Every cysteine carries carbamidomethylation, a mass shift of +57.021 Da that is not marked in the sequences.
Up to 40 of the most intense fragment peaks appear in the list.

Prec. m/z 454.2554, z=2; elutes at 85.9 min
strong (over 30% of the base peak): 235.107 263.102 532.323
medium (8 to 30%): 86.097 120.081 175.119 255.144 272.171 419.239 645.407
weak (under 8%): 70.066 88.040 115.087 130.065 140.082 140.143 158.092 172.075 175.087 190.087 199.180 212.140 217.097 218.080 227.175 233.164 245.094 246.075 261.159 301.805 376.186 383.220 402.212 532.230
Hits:
* DFLLFPR - almost certain
Mass error: -0.1 ppm
Share of listed intensity explained: 91%
Cleavages seen: 5 of 6
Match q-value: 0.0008
Specificity: one end was not made by the enzyme
Fragment annotation: immonium P (70.066) | immonium L/I (86.097) | a1 (88.040) | immonium F (120.081) | y1-NH3 (158.092) | y1 (175.119) | int LL-CO (199.180) | int LL (227.175) | int FL-CO (233.164) | a2 (235.107) | b2-H2O (245.094) | y2-NH3 (255.144) | int FL (261.159) | b2 (263.102) | y2 (272.171) | b3 (376.186) | y3-NH3 (402.212) | y3 (419.239) | y4 (532.323) | y5 (645.407)

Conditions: Species listed for the study: Bos taurus and Mus musculus. Sample conditions: material: retina serial section; section number: 1. Protease used: trypsin. Setup: Q Exactive HF, HCD.